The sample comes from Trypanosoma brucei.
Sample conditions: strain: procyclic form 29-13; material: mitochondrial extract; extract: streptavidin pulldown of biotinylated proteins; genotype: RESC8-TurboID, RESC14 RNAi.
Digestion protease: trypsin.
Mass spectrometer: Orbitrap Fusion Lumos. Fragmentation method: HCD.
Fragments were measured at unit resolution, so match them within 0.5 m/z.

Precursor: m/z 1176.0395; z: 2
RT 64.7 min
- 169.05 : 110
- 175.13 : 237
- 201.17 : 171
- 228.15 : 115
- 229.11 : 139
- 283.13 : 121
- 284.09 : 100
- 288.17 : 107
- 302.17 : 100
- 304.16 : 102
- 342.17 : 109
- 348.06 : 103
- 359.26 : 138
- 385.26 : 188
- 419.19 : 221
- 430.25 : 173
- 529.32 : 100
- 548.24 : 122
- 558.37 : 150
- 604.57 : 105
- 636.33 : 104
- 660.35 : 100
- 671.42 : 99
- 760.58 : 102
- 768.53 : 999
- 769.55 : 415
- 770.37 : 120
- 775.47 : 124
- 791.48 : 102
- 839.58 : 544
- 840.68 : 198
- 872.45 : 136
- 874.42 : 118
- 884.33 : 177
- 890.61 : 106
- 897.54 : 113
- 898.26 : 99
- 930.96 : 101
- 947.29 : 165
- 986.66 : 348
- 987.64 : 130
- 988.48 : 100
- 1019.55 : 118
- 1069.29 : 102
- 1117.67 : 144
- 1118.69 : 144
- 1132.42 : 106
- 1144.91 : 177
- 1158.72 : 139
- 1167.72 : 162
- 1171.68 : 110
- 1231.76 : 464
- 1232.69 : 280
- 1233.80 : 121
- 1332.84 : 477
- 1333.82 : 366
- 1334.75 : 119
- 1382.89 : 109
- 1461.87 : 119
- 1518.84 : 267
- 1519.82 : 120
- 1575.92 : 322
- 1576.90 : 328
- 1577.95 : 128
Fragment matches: 175.13 is y1; 288.17 is y2; 359.26 is y3; 430.25 is y4; 558.37 is y5; 671.42 is y6; 768.53 is y7; 839.58 is y8; 986.66 is y9; 1117.67 is y10; 1231.76 is y12; 1332.84 is y13; 1461.87 is y14; 1518.84 is y15; 1575.92 is y16; 229.11 is b2; 1019.55 is b10; 342.17 is b3-H2O; 872.45 is b9-H2O; 201.17 is a2; 769.55 is y7 M+1; 840.68 is y8 M+1; 987.64 is y9 M+1; 1232.69 is y12 M+1; 1333.82 is y13 M+1; 1519.82 is y15 M+1; 1576.90 is y16 M+1
Candidates: {"EVMGDDEGGETGGMFAPIQAAIR": "99%"}
Precursor mass error: +3.2 ppm
Backbone bonds with an ion: 16 of 22
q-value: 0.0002
Protein match: Dynein heavy chain, putative (Tb11.02.0760, Q386I6)
Protein positions: 1177-1199
Protein's organism: Trypanosoma brucei
Observed mass: 2350.064 Da